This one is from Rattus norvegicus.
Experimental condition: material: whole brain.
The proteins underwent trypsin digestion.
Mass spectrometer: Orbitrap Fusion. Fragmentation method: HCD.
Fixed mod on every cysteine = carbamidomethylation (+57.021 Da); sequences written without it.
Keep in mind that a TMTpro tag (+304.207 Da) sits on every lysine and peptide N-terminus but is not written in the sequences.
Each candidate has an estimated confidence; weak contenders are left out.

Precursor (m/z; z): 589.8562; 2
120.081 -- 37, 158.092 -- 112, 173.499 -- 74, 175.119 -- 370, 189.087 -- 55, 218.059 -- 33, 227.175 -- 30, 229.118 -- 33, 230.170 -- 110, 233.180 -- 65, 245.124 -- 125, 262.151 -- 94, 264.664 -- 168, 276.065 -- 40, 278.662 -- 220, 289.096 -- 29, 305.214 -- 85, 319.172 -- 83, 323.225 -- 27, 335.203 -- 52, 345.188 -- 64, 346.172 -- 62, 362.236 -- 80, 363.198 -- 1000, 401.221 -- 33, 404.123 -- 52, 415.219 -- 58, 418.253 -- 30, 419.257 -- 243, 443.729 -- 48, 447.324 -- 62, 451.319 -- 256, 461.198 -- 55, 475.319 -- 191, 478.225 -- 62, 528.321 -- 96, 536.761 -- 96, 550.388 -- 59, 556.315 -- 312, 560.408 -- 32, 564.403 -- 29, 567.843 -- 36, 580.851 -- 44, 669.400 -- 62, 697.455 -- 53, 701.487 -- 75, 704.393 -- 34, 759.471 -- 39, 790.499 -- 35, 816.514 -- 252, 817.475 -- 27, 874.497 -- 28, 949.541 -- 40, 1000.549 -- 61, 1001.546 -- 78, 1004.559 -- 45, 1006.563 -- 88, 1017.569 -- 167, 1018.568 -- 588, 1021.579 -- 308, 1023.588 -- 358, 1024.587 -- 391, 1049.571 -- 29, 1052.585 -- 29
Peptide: GILIDTSR [0.80]; GILLDTSR [0.15]
The sequence fits with Ile and with Leu.
Marked peaks for the leading candidate: 158.092 is y1-NH3; 175.119 is y1; 245.124 is y2-NH3; 262.151 is y2; 305.214 is cleaved tag; 345.188 is y3-H2O; 346.172 is y3-NH3; 362.236 is b1; 363.198 is y3; 447.324 is a2; 461.198 is y4-NH3; 475.319 is b2; 478.225 is y4; 560.408 is a3; 580.851 is parent-H2O(2+); 701.487 is b4; 704.393 is y6; 816.514 is b5; 817.475 is y7